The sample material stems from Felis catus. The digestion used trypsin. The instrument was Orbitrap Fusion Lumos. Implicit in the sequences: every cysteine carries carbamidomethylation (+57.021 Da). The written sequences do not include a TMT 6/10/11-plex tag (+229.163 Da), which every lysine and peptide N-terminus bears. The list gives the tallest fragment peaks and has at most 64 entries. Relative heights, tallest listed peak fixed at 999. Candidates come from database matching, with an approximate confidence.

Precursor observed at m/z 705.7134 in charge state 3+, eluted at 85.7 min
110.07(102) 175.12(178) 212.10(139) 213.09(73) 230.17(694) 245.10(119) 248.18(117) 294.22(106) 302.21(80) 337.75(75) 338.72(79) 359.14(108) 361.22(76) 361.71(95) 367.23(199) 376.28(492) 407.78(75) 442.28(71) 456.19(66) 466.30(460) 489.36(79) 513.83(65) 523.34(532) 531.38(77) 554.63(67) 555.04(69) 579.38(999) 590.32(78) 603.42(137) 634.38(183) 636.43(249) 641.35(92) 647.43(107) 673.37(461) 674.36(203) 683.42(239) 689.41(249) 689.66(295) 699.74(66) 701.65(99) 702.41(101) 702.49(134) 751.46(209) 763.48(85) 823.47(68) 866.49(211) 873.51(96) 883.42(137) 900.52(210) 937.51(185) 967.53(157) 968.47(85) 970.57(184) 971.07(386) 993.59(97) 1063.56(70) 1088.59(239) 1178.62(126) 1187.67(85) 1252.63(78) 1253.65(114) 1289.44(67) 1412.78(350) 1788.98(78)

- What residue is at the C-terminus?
  Lysine (K)

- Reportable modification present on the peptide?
  Reportable modification: yes; oxidation on M5.

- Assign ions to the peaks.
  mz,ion
376.28,y1
523.34,y2
636.43,y3
751.46,y4
866.49,y5
967.53,y6
1178.62,y8
367.23,b1
466.30,b2
579.38,b3
338.72,b4++
823.47,b5
937.51,b6
1063.56,y7-H2O
873.51,b6-CH4SO
970.57,b7-CH4SO
359.14,int. PM[Oxidation]N
456.19,int. PM[Oxidation]NP
110.07,imm(H)
230.17,tag ion

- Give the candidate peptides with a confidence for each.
  HVIPM[Oxidation]NPNTDDLFK (confidence 99%)

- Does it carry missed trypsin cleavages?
  There are none.

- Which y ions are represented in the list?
  y1, y2, y3, y4, y5, y6 and y8.

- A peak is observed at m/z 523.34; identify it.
  m/z 523.34 = y2; the last 2 residues (FK), charge 1+.

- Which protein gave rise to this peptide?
  Plastin-3 (PLS3, A0ABI7VY50), residues 145 to 158.